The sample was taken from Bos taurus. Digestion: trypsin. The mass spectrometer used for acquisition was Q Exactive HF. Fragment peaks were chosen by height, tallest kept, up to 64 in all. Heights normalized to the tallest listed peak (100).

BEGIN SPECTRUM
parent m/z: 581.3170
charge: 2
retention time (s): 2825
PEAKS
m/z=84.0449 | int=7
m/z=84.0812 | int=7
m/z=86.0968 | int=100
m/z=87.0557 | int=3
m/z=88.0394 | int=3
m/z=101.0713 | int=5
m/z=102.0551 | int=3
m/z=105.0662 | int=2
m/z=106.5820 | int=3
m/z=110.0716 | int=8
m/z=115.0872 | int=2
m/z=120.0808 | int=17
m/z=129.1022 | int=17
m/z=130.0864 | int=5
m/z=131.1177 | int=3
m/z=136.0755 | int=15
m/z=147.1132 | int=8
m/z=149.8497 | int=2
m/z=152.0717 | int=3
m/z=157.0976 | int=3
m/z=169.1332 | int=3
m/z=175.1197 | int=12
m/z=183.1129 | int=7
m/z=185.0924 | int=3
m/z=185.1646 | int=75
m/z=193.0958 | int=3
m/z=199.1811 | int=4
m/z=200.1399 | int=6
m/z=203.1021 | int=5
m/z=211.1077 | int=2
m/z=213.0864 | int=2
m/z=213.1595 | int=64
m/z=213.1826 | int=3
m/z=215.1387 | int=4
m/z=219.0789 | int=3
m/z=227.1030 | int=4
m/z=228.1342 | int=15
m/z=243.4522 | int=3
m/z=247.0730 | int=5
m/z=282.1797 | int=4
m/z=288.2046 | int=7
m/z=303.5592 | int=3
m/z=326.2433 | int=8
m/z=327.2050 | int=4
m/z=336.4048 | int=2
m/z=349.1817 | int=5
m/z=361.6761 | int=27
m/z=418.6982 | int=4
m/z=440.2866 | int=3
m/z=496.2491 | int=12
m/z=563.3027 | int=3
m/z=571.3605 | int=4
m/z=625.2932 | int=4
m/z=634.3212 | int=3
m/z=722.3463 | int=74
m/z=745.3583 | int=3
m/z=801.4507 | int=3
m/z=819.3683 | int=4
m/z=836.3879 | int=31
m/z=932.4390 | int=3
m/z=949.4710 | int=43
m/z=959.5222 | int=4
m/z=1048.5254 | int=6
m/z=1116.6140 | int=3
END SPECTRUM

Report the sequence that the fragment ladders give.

For the precursor at m/z 581.3170 in charge state 2+, the neutral mass is 1160.619 Da.

y-ion series, C-terminus onward, starting at 19.018 (water plus a proton):
y1 175.1197: +156.1019 = R
y? 349.1817: +174.0620 = a gap consistent with C(+71.04), or S + S
y? 496.2491: +147.0674 = F
y? 625.2932: +129.0441 = E
y? 722.3463: +97.0531 = P
y? 836.3879: +114.0416 = N
y? 949.4710: +113.0831 = L/I
Subtract the last y ion from the whole peptide (MH+): 212.16 = possibly L/I + V (order not shown)

b fragments, read from the N-terminus, starting with one proton (1.007):
b2 213.1595: +212.1522 = possibly L/I + V (order not shown)
b3 326.2433: +113.0838 = L/I
b4 440.2866: +114.0433 = N

Sequence with mass gaps: <212.1522>LNPEF<174.0620>R. L stands for leucine or isoleucine, which have the same mass.

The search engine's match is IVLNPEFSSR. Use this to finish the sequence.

212.1522: IV, 212.152 by calculation
174.0620: SS, 174.064 by calculation
Calculated mass 1160.619 Da; observed 1160.619 Da.

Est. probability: 99%
Ions assigned: E-H2O immonium at 84.04, L/I immonium at 86.10, N immonium at 87.06, E immonium at 102.06, F immonium at 120.08, y1 at 175.12, a2 at 185.16, int LN-CO at 200.14, b2 at 213.16, int PE at 227.10, int LN at 228.13, b3 at 326.24, int VLN at 327.21, y3 at 349.18, y6++ at 361.68, y7++ at 418.70, b4 at 440.29, y4 at 496.25, y5 at 625.29, y6 at 722.35, y7-NH3 at 819.37, y7 at 836.39, y8-NH3 at 932.44, y8 at 949.47